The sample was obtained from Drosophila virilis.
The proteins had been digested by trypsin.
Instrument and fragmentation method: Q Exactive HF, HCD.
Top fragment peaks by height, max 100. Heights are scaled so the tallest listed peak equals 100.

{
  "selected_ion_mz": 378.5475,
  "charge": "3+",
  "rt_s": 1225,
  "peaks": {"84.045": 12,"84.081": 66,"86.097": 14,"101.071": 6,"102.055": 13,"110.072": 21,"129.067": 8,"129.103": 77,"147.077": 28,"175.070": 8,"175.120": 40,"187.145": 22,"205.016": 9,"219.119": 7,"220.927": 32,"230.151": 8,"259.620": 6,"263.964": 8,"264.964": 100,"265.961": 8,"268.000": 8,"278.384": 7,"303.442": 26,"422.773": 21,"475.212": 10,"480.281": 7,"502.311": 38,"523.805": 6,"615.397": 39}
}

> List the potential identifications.
SSDTKIAQKR
Est. probability: 99%

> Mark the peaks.
m/z 175.120: y1
m/z 502.311: y4
m/z 615.397: y5
m/z 422.773: y7 2+
m/z 480.281: y8 2+
m/z 523.805: y9 2+
m/z 175.070: b2
m/z 147.077: a2
m/z 84.045: Q-NH3 immonium
m/z 84.081: K-NH3 immonium
m/z 86.097: L/I immonium
m/z 101.071: Q immonium

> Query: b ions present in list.
b2.

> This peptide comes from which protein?
Uncharacterized protein, isoform A (Dvir\GJ13096, B4LEZ0), residues 525 to 534.

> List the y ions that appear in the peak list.
y1, y4, y5, y7, y8 and y9.